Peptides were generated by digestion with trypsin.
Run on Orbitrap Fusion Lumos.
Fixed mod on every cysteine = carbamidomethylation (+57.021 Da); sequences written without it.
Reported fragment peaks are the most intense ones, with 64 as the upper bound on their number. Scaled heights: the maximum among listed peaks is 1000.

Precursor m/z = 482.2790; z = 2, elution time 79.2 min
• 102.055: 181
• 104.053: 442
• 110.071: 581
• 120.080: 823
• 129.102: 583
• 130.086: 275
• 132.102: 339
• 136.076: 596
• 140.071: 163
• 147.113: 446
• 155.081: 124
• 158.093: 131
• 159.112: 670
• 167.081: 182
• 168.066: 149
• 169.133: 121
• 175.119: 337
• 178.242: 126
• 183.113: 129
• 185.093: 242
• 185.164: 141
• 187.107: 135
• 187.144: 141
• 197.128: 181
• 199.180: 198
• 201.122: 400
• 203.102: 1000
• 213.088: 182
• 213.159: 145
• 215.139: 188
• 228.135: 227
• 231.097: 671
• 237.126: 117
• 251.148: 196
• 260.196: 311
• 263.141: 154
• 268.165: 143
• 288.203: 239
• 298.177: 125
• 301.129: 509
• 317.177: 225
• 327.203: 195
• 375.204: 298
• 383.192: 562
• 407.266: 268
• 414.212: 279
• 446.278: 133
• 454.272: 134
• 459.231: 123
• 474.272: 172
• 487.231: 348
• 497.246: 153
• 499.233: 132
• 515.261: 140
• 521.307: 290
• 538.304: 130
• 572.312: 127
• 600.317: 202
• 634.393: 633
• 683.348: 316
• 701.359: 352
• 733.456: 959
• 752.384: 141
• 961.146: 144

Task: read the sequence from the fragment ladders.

The precursor ion (m/z 482.2790, charge 2+) has a neutral mass of 962.543 Da.

y ions in order from the C-terminus, measured from water plus a proton (19.018):
y1 147.113: +128.095 = K
y2 260.196: +113.083 = L/I
y3 407.266: +147.070 = F
y4 521.307: +114.041 = N
y5 634.393: +113.086 = L/I
y6 733.456: +99.063 = V
The gap from the last y ion to the whole peptide (MH+) is 230.09, which corresponds to a gap that could be E + T, or M + V

Sequence with mass gaps: <gap 230.09>VLNFLK. I and L are not distinguished.

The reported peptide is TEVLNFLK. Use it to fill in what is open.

The gap of 230.09 is TE, calculated 230.090.
Peptide mass: 962.544 Da (calculated).

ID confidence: confident, 99%
Assigned peaks:
m/z 147.113: y(1)
m/z 260.196: y(2)
m/z 407.266: y(3)
m/z 521.307: y(4)
m/z 634.393: y(5)
m/z 733.456: y(6)
m/z 231.097: b(2)
m/z 129.102: y(1)-18
m/z 130.086: y(1)-17
m/z 213.088: b(2)-18
m/z 203.102: a(2)
m/z 327.203: int. VLN
m/z 375.204: int. LNF
m/z 474.272: int. VLNF
m/z 102.055: imm(E)
m/z 120.080: imm(F)